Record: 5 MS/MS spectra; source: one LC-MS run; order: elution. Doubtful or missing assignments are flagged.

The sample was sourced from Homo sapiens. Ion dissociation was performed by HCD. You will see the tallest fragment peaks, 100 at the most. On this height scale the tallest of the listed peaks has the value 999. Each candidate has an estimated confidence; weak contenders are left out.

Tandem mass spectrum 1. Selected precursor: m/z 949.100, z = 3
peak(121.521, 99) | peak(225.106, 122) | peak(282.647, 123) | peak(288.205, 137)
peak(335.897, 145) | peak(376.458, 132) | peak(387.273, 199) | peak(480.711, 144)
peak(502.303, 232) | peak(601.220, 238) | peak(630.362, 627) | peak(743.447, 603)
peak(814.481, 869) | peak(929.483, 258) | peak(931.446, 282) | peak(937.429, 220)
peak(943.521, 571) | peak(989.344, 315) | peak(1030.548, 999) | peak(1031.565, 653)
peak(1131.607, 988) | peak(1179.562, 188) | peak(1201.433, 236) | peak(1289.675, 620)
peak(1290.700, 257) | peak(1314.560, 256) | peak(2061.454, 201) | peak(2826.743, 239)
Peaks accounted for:
y2 288.205
y3 387.273
y4 502.303
b10²⁺ 601.220
y5 630.362
y6 743.447
y7 814.481
y8 943.521
b8 989.344
y9 1030.548
y10 1131.607
b10 1201.433
y12 1289.675
Interpretation: MDNENM(ox)HTPDIGGQGTTSEAIQDVIR
Match probability: 0.50
Alternative assignments: M(ox)DNENMHTPDIGGQGTTSEAIQDVIR, probability 0.40
The peaks do not settle the modification site.
From protein: Isocitrate dehydrogenase [NAD] subunit gamma, mitochondrial (IDH3G, P51553); Location: 356-381

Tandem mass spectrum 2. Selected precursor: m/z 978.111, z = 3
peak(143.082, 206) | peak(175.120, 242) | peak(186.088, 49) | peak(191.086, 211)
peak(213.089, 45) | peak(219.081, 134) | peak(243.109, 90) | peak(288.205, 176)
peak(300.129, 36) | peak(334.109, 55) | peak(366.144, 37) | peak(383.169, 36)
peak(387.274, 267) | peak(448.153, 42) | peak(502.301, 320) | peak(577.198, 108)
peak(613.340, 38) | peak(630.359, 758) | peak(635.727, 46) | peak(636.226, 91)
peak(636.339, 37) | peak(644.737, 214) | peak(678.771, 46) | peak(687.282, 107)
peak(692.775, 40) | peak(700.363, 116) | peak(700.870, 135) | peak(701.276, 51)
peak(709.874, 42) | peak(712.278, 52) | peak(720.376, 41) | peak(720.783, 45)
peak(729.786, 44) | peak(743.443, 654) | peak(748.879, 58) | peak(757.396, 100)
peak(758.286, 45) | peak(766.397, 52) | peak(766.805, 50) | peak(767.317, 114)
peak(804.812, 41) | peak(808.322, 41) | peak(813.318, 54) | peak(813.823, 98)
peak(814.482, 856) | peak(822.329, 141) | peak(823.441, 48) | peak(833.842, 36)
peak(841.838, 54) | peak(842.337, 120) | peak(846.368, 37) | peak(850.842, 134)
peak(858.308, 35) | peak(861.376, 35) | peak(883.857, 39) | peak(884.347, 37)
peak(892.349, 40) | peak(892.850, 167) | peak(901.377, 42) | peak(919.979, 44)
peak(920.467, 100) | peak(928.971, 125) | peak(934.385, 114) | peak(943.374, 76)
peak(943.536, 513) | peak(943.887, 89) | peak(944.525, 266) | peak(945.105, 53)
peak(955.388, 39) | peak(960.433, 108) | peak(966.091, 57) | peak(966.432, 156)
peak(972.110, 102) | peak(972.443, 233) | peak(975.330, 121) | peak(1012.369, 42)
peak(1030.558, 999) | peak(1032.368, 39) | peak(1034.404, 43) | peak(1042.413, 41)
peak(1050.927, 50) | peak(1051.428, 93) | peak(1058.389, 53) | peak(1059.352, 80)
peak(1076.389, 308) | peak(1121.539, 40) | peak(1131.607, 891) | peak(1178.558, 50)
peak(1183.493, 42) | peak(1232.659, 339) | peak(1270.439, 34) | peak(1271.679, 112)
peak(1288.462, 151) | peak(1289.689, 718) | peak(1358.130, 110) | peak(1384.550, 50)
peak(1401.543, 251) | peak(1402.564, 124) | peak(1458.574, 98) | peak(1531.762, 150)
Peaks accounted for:
y1 175.120
internal-GQ 186.088
a2 191.086
internal-PD 213.089
b2 219.081
internal-GGQ 243.109
y2 288.205
internal-GGQG 300.129
b3 334.109
y3 387.274
b4 448.153
y4 502.301
b5 577.198
y5-NH3 613.340
y5 630.359
b11-H2O²⁺ 635.727
b11-NH3²⁺ 636.226
y12-H2O²⁺ 636.339
b11²⁺ 644.737
b12-NH3²⁺ 692.775
y13-H2O²⁺ 700.363
y13-NH3²⁺ 700.870
b12²⁺ 701.276
b13-H2O²⁺ 720.783
b13²⁺ 729.786
y6 743.443
y15-H2O²⁺ 757.396
b14²⁺ 758.286
y15²⁺ 766.397
b15-H2O²⁺ 813.318
b15-NH3²⁺ 813.823
y7 814.482
b15²⁺ 822.329
b16-H2O²⁺ 841.838
b16-NH3²⁺ 842.337
b16²⁺ 850.842
b17-H2O²⁺ 892.349
b17-NH3²⁺ 892.850
b17²⁺ 901.377
y18-H2O²⁺ 919.979
y18-NH3²⁺ 920.467
y18²⁺ 928.971
b18-NH3²⁺ 943.374
y8 943.536
parent-H2O³⁺ 972.110
parent-NH3³⁺ 972.443
b8 975.330
y9 1030.558
b20-H2O²⁺ 1050.927
b20-NH3²⁺ 1051.428
b9-H2O 1058.389
b9-NH3 1059.352
b9 1076.389
y21²⁺ 1121.539
y10 1131.607
y22²⁺ 1178.558
y11 1232.659
b11-H2O 1270.439
y12-H2O 1271.679
b11 1288.462
y12 1289.689
b12 1401.543
b13 1458.574
y15 1531.762
Interpretation: SMDNENM(ox)HTPDIGGQGTTSEAIQDVIR
Match probability: 0.99
Alternative assignments: none found
From protein: Isocitrate dehydrogenase [NAD] subunit gamma, mitochondrial (IDH3G, P51553); Location: 355-381; Residues the ladder does not order: S1-M2, M7-H8, P10-D11

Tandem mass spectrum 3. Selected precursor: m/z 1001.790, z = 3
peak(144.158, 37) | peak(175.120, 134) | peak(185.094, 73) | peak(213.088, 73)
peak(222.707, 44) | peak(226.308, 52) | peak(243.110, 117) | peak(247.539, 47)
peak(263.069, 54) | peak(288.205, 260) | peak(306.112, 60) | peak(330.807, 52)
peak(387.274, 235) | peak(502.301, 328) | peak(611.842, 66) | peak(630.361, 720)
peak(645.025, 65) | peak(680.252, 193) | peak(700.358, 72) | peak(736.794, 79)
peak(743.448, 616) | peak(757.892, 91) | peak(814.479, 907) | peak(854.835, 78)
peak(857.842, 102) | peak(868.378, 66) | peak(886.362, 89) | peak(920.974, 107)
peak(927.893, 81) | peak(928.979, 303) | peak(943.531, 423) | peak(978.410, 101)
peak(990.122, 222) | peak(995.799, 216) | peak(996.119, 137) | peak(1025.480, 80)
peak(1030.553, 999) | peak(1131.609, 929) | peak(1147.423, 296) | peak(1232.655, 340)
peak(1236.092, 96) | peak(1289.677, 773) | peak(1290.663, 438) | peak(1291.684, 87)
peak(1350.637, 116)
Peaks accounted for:
y1 175.120
internal-PD-CO 185.094
internal-PD 213.088
internal-GGQ 243.110
internal-M(ox)D 263.069
y2 288.205
b3 306.112
y3 387.274
y4 502.301
y5 630.361
b12²⁺ 680.252
b13²⁺ 736.794
y6 743.448
y7 814.479
b16²⁺ 857.842
b17²⁺ 886.362
y18²⁺ 928.979
y8 943.531
b19-H2O²⁺ 978.410
parent-H2O³⁺ 995.799
parent-NH3³⁺ 996.119
y9 1030.553
y10 1131.609
b10 1147.423
y11 1232.655
y12 1289.677
Interpretation: ASM(ox)DNENMHTPDIGGQGTTSEAIQDVIR
Match probability: 0.75
Alternative assignments: ASMDNENM(ox)HTPDIGGQGTTSEAIQDVIR, probability 0.25
The peaks do not settle the modification site.
From protein: Isocitrate dehydrogenase [NAD] subunit gamma, mitochondrial (IDH3G, P51553); Location: 354-381

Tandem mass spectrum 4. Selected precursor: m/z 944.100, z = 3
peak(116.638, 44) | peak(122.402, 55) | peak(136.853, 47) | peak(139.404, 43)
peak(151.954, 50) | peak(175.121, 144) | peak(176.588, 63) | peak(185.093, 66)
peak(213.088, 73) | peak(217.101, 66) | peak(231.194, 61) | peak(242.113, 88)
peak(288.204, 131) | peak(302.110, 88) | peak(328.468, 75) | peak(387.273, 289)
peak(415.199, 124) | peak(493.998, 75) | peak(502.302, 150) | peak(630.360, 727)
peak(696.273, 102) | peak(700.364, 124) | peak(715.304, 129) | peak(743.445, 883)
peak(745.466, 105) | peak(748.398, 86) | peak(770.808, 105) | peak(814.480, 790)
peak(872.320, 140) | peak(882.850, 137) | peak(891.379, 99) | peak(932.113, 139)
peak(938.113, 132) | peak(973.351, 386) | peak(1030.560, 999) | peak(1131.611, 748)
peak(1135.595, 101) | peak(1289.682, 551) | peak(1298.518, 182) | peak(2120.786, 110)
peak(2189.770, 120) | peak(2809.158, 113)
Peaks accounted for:
y1 175.121
internal-PD-CO 185.093
internal-PD 213.088
y2 288.204
y3 387.273
y4 502.302
y5 630.360
y13-H2O²⁺ 700.364
y6 743.445
b14²⁺ 770.808
y7 814.480
b7 872.320
b17-H2O²⁺ 891.379
b8 973.351
y9 1030.560
y10 1131.611
y12 1289.682
b11 1298.518
Interpretation: MDNENMHTPDIGGQGTTSEAIQDVIR with an M+1 precursor
Match probability: 0.90
Alternative assignments: none found
From protein: Isocitrate dehydrogenase [NAD] subunit gamma, mitochondrial (IDH3G, P51553); Location: 356-381; Residues the ladder does not order: M1-H7, P9-I11, G12-Q14, G15-T16, S18-E19

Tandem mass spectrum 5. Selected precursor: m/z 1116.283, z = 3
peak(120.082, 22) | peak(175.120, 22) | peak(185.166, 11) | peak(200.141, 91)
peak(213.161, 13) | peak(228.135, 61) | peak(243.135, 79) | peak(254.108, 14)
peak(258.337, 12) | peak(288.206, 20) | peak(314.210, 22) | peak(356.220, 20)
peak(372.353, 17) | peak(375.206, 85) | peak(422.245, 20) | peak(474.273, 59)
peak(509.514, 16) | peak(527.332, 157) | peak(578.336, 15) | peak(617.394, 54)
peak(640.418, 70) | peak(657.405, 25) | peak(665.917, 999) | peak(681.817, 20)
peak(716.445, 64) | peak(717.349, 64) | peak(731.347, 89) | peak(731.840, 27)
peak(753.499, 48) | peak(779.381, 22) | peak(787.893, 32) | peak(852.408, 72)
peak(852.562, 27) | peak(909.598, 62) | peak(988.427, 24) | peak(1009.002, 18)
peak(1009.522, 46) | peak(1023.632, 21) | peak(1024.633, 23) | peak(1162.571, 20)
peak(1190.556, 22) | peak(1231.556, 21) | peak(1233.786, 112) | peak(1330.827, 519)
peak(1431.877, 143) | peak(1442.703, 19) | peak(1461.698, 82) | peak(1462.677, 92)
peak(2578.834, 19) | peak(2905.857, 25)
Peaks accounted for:
Imm-F 120.082
y1 175.120
internal-VL-CO 185.166
a2 200.141
internal-VL 213.161
b2 228.135
internal-LE 243.135
internal-LVT 314.210
internal-LEL 356.220
b3 375.206
internal-PPLN 422.245
b4 474.273
y5 527.332
internal-PPLNGV 578.336
y12²⁺ 617.394
y6 640.418
y13-NH3²⁺ 657.405
y13²⁺ 665.917
b11²⁺ 681.817
y14²⁺ 716.445
b12²⁺ 731.347
y7 753.499
b13-NH3²⁺ 779.381
b13²⁺ 787.893
b14²⁺ 852.408
y8 852.562
y9 909.598
b17²⁺ 1009.002
y10 1023.632
y10 isotope 1024.633
a9 1162.571
b9 1190.556
y12 1233.786
y13 1330.827
y14 1431.877
b12 1461.698
Interpretation: NIFVYWTHEDGVLELVTPPLNGVILPGVVR
Match probability: 0.99
Alternative assignments: none found
From protein: Branched-chain-amino-acid aminotransferase, mitochondrial (BCAT2, O15382); Location: 269-298; Residues the ladder does not order: N1-I2, Y5-E9, D10-G11, L15-V16, P19-L20, P26-V29